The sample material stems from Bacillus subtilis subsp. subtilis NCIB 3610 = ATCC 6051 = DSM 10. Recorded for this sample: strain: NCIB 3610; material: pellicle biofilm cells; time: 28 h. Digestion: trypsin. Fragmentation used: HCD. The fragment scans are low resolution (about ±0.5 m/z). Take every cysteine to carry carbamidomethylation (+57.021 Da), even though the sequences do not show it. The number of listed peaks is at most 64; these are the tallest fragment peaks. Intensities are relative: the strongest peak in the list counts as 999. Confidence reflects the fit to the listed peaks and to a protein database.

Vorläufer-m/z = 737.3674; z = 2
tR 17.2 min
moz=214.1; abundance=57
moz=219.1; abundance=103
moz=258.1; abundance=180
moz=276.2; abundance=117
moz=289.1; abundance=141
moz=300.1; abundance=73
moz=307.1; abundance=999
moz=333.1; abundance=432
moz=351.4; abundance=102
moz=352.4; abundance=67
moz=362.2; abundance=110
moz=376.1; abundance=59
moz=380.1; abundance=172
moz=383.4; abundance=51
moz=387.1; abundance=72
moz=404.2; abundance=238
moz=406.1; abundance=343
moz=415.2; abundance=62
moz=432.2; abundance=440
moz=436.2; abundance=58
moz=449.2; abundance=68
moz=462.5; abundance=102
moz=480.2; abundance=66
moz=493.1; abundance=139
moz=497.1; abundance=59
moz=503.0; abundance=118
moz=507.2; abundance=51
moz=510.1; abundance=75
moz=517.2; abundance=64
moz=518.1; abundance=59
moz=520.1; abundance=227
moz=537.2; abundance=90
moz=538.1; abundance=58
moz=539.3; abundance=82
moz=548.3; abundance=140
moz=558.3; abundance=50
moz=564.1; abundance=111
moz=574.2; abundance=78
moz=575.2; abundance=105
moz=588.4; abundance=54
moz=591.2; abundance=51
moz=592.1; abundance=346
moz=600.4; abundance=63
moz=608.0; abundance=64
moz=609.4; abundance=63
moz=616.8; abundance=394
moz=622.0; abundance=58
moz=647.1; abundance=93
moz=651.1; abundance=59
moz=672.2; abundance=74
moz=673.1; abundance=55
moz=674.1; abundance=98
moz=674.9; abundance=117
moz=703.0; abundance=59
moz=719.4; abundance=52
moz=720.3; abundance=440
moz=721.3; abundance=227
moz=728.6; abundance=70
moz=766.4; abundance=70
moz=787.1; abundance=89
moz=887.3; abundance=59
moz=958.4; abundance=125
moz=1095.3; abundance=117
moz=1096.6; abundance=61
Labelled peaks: y2 +EK (276.2), y3 +C (436.2), y4 +T (537.2), y5 +H (674.1), y6 +L (787.1), y10++ (616.8), b3 +IEH (380.1), b4 +H (517.2), b5 +A (588.4), y2-H2O (258.1), b3-H2O (362.2), y4-NH3 or b9++ (520.1)
Best match: IEHHAVLHTCEK [high, 99%]
Modifications: only the fixed ones | Calculated monoisotopic mass: 1472.7194 Da | Cleavages seen: 9 of 11 | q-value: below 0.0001 | From protein: Putative cysteine desulfurase IscS 1 (iscS1, O34599) | Residues: 98-109 | Stretches of unproven order: I1-E2, E11-K12